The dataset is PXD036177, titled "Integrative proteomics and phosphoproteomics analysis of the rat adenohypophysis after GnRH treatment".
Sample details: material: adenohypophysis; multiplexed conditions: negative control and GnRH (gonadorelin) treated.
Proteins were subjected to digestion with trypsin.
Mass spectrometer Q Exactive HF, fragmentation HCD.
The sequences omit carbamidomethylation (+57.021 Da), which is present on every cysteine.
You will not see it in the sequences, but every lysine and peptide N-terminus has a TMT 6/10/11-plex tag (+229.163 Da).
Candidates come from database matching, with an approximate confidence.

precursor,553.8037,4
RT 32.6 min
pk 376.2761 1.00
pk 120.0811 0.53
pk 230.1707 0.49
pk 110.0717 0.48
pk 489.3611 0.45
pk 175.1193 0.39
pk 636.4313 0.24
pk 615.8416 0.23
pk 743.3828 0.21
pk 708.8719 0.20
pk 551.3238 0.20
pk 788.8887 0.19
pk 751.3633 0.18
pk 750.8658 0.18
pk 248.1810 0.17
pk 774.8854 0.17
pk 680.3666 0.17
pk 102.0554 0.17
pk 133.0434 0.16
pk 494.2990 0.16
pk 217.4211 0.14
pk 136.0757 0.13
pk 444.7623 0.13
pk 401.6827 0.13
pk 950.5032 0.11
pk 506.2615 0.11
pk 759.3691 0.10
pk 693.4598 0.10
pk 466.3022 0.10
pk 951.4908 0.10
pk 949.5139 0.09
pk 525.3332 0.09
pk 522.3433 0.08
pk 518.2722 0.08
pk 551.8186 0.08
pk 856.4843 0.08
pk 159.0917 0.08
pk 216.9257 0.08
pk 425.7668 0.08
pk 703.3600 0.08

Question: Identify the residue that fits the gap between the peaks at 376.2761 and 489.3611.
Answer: The observed gap, 113.0850, agrees with the residue mass of leucine or isoleucine (L/I), 113.0841.

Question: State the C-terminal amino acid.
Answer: Residue: lysine (K).

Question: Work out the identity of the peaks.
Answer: y1+ (376.2761), y2+ (489.3611), y3+ (636.4313), b4++ (444.7623), b5++ (494.2990), b6++ (551.3238), b7++ (615.8416), b8++ (680.3666), b9++ (708.8719), b10++ (788.8887), immonium E (102.0554), immonium F (120.0811), immonium C(cam) (133.0434), tag ion (230.1707)

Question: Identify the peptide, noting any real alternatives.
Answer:
1. DADKVNEEGCFIK (0.99)